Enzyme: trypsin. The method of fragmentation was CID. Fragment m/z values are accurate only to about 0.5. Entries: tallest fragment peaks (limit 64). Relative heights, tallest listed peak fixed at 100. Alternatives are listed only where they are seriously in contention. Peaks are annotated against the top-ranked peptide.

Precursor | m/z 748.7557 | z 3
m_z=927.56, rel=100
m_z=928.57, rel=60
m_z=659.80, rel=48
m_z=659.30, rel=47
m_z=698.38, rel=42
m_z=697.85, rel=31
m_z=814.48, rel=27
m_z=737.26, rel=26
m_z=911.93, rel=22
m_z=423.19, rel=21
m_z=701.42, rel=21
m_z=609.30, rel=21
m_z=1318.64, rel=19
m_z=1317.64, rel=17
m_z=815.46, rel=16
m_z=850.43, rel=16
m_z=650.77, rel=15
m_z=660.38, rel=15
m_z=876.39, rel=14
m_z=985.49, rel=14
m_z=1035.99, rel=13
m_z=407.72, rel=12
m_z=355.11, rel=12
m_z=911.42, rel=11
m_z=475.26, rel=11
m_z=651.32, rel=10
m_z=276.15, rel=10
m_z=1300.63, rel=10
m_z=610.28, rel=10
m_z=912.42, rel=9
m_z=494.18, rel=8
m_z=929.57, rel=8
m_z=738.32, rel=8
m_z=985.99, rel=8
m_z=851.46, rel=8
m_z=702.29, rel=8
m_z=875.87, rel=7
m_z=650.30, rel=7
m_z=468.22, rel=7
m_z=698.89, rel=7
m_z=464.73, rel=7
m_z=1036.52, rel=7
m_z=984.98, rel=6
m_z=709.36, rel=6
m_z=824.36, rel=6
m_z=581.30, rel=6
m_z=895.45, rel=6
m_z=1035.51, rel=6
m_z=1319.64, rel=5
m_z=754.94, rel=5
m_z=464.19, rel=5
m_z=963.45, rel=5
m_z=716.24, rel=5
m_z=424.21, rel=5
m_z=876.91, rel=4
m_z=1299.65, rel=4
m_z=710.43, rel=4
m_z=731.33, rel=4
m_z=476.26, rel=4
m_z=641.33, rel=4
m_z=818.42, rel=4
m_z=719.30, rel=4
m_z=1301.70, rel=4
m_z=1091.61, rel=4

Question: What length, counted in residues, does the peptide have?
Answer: 17 residues.

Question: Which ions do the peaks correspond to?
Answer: 276.15 y2 +TR, 423.19 y3 +F, 494.18 y4 +A, 609.30 y5 +D, 737.26 y6 +Q, 850.43 y7 +L, 963.45 y8 +L, 1091.61 y9 +Q, 1317.64 y11 +PE, 659.80 y11^2, 475.26 b2 +(+304.21)-GL, 701.42 b4 +PE, 814.48 b5 +L, 407.72 b5^2, 927.56 b6 +L, 641.33 b9^2 +PEQ, 698.38 b10^2 +L, 818.42 b12^2 +LQ, 911.93 b14^2 +DA, 985.49 b15^2 +F, 1035.99 b16^2 +T, 719.30 y6-H2O, 1299.65 y11-H2O, 1300.63 y11-NH3, 650.30 y11-H2O^2, 876.39 b13^2 or y15-H2O^2, 424.21 y3 iso1, 610.28 y5 iso1, 702.29 b4 iso1, 738.32 y6 iso1, 815.46 b5 iso1, 851.46 y7 iso1, 928.57 b6 iso1, 1301.70 y11-NH3 iso1

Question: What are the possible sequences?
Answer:
- (+304.21)-GLPELLPEQLLQDAFTR (high, 99%)